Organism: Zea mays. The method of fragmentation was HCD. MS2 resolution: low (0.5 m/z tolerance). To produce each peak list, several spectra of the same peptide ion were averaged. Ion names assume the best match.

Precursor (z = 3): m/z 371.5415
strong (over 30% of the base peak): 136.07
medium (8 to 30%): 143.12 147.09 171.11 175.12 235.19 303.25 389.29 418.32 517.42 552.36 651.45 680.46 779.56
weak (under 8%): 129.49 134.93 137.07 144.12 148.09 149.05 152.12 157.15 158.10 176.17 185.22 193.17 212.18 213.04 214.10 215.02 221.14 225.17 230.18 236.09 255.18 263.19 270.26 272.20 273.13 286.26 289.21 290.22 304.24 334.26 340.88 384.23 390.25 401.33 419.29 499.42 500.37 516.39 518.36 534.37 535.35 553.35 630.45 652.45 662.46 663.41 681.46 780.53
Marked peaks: 147.09 y1 +K; 303.25 y2 +R; 418.32 y3 +D; 517.42 y4 +V; 680.46 y5 +Y; 340.88 y5 2+; 779.56 y6 +V; 221.14 b2 +YG; 334.26 b3 +I; 286.26 y2-NH3; 401.33 y3-NH3; 663.41 y5-NH3; 136.07 Imm-Y; 419.29 y3 M+1; 518.36 y4 M+1; 681.46 y5 M+1; 780.53 y6 M+1
Suggested sequence: YGIVYVDRK [99%]
PTMs: none
Chemical formula: C52H81N13O14
Theoretical neutral mass: 1111.6026 Da
Intensity explained: 56%
Backbone bonds with an ion: 7 of 8
Organism: Zea mays